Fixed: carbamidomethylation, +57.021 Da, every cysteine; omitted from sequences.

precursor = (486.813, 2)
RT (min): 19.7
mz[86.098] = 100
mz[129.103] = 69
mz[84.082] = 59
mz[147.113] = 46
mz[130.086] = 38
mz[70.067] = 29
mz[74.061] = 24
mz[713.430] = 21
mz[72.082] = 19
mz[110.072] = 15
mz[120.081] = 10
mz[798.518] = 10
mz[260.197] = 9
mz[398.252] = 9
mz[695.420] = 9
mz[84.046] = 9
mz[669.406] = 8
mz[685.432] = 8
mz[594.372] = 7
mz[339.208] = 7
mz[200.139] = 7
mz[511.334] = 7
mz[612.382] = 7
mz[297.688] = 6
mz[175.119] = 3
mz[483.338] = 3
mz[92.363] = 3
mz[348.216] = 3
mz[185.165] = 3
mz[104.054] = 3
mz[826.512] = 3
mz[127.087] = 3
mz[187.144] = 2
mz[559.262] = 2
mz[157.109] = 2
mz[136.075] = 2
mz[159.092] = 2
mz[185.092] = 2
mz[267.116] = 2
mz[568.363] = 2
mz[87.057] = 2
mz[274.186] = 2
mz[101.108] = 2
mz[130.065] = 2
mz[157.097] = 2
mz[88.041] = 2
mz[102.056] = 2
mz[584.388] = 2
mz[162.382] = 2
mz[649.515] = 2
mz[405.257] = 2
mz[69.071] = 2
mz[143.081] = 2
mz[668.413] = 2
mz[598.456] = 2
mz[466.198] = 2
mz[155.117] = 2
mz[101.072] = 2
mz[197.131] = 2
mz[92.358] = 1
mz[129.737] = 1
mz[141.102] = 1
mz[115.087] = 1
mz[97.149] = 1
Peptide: RGIAITTIK
Probability: 0.99
Not ruled out: none
Intensity explained: 72% | Bond coverage: 5 of 8 | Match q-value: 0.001 | Precursor neutral mass: 971.611 Da | Residues the ladder does not order: R1-A4
Fragment assignments: immonium L/I = 86.098 | y1-18 = 129.103 | immonium K-17 = 84.082 | y1 = 147.113 | y1-17 = 130.086 | immonium T = 74.061 | b7 = 713.430 | y8-18 = 798.518 | y2 = 260.197 | b4 = 398.252 | b7-18 = 695.420 | a7 = 685.432 | b6-18 = 594.372 | b5 = 511.334 | b6 = 612.382 | b6-18^2 = 297.688 | a5 = 483.338 | b7-18^2 = 348.216 | b8 = 826.512 | immonium K = 101.108 | a6 = 584.388

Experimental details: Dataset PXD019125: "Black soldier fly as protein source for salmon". Source species: Salmo salar. The sample: material: skin mucus; time: 7 weeks of feeding. enzyme=trypsin. Mass spectrometer: Q Exactive. Fragmentation method: HCD.